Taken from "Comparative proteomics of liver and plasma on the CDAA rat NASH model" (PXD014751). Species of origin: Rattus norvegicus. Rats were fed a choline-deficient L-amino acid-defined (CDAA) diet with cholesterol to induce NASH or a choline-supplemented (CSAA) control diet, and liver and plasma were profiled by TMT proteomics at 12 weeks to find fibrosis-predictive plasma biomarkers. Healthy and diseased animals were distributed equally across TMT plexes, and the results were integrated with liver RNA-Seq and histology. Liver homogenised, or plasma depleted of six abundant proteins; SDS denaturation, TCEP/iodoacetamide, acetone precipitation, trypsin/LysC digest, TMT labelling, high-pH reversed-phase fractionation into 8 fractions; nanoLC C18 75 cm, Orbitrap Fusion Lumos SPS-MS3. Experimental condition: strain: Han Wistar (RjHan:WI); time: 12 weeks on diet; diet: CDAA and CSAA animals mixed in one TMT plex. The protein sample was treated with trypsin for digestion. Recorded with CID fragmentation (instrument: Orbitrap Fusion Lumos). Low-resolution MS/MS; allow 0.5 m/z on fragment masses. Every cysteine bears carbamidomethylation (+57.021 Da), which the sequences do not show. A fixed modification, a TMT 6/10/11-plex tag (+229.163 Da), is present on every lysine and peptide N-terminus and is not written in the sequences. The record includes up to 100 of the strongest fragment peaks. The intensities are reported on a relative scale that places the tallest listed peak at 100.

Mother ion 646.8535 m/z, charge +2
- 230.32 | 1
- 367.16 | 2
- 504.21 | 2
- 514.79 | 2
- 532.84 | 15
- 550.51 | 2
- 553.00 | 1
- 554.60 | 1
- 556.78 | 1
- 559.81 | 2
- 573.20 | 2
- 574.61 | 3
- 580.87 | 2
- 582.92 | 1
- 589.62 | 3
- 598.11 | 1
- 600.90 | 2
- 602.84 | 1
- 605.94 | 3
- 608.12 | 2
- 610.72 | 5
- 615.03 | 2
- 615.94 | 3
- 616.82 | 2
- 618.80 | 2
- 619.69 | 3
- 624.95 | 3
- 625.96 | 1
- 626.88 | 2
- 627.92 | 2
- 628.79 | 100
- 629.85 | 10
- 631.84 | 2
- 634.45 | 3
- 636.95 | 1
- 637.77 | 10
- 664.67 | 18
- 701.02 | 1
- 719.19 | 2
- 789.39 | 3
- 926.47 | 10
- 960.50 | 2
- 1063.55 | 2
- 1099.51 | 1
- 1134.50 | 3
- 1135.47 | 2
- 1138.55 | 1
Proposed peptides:
1. HHSQLQGTR - 70%
Observed mass: 1291.692 Da
Peak identities:
- 367.16: b1
- 573.20: b3-H2O
- 637.77: precursor-H2O++
- 789.39: y7
- 926.47: y8